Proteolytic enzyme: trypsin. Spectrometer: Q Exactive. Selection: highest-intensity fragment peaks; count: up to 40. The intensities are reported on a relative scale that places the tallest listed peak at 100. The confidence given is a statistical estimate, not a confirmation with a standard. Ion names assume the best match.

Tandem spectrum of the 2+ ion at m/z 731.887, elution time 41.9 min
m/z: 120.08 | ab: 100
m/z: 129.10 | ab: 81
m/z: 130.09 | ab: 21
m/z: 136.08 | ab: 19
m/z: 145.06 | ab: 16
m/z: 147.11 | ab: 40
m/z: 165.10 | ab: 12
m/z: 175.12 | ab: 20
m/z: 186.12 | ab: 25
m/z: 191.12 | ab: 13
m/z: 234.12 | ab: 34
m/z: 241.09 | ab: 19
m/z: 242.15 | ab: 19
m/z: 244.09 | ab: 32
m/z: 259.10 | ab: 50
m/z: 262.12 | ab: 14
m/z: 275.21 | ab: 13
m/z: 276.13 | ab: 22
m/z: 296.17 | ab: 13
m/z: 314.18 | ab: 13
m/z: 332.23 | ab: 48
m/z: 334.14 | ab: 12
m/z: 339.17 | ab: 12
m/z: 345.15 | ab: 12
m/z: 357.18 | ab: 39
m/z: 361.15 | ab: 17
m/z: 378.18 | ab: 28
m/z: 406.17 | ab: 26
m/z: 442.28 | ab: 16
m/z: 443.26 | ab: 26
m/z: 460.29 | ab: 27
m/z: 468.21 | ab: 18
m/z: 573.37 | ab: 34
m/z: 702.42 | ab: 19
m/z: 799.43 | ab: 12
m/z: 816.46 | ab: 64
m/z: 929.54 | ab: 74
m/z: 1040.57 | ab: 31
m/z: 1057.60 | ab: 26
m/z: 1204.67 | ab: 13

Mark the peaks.
147.11 = y(1), 275.21 = y(2), 332.23 = y(3), 460.29 = y(4), 573.37 = y(5), 702.42 = y(6), 816.46 = y(7), 929.54 = y(8), 1057.60 = y(9), 1204.67 = y(10), 145.06 = b(2), 259.10 = b(3), 406.17 = b(4), 129.10 = y(1)-H2O, 130.09 = y(1)-NH3, 442.28 = y(4)-H2O, 443.26 = y(4)-NH3, 799.43 = y(7)-NH3, 1040.57 = y(9)-NH3, 241.09 = b(3)-H2O, 378.18 = a(4), 186.12 = internal GK, 234.12 = internal NF-CO, 242.15 = internal QL, 244.09 = internal NE, 262.12 = internal NF, 276.13 = internal FQ, 314.18 = internal QGK, 339.17 = internal LNE-H2O, 357.18 = internal LNE, 120.08 = immonium F

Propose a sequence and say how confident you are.
GSNFQLNELQGKK (very high, 99%)

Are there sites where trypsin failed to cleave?
Cleavage did not occur after K12; the total is 1.

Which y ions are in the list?
y1, y2, y3, y4, y5, y6, y7, y8, y9 and y10.

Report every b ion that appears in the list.
b2, b3 and b4.

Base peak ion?
Peak m/z 120.08 -> immonium F: the immonium ion of phenylalanine.